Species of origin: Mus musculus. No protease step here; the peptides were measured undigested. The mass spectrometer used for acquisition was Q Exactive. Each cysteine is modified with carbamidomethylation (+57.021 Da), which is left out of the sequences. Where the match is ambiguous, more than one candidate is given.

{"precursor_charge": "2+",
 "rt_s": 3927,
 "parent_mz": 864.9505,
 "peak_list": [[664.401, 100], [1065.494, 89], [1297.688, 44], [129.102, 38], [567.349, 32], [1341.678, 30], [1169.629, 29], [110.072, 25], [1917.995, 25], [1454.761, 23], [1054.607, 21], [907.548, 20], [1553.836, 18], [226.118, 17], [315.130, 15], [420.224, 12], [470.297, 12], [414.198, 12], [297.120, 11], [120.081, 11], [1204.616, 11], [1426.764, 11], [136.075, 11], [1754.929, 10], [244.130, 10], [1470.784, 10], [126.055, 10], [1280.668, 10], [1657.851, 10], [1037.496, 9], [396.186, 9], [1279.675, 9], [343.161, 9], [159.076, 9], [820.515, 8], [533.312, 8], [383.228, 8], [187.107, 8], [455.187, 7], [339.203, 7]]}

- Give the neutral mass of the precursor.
  (m/z − 1.00728) × 2 = 1727.886 Da.

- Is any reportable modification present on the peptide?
  None to report.

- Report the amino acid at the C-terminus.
  Leucine or isoleucine [L/I].

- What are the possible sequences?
  * ASSSVQDFSRPPPQLL, probability 0.99

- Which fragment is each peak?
  664.40,y6
1065.49,b10
1297.69,y11
567.35,y5
1169.63,y10
1054.61,y9
226.12,internal PQ
315.13,b4-H2O
420.22,internal PPPQ
470.30,y4
414.20,b5-H2O
120.08,Imm-F
1280.67,y11-NH3
1657.85,y15
1037.50,a10
1279.68,y11-H2O
343.16,internal VQD
159.08,b2
187.11,internal SV
339.20,internal PQL